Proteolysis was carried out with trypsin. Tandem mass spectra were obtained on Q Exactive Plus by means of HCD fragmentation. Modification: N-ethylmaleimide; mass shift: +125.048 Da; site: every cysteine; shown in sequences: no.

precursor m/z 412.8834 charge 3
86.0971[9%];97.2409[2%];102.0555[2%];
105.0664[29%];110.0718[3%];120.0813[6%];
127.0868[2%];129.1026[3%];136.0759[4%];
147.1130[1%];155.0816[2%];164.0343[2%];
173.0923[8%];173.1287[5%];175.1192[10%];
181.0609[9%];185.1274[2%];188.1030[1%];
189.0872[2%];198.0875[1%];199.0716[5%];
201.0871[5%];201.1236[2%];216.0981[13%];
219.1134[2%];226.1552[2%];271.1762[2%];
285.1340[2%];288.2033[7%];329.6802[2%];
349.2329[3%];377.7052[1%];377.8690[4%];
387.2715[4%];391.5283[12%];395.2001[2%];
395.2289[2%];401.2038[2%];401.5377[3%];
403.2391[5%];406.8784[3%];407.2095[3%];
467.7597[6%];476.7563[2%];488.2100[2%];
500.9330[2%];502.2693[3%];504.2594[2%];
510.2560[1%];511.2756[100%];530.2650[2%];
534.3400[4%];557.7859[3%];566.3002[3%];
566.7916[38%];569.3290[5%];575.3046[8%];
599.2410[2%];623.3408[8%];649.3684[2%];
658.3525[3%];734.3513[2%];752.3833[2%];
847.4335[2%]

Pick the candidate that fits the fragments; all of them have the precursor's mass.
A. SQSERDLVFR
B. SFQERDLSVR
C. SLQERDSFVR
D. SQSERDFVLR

D: SQSERDFVLR. Number of matched b and y ions: 8 for A, 2 for B, 3 for C and 10 for D.

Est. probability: 99%
Explained peaks: 86.0971 (imm(L/I)) | 102.0555 (imm(E)) | 120.0813 (imm(F)) | 175.1192 (y1+) | 188.1030 (a2+) | 198.0875 (b2-H2O+) | 199.0716 (b2-NH3+) | 216.0981 (b2+) | 271.1762 (y2-NH3+) | 288.2033 (y2+) | 387.2715 (y3+) | 403.2391 (y6++) | 406.8784 (parent-H2O+++) | 407.2095 (parent-NH3+++) | 467.7597 (y7++) | 488.2100 (internal SERD) | 502.2693 (y8-H2O++) | 511.2756 (y8++) | 534.3400 (y4+) | 566.3002 (y9-H2O++) | 566.7916 (y9-NH3++) | 575.3046 (y9++) | 649.3684 (y5+)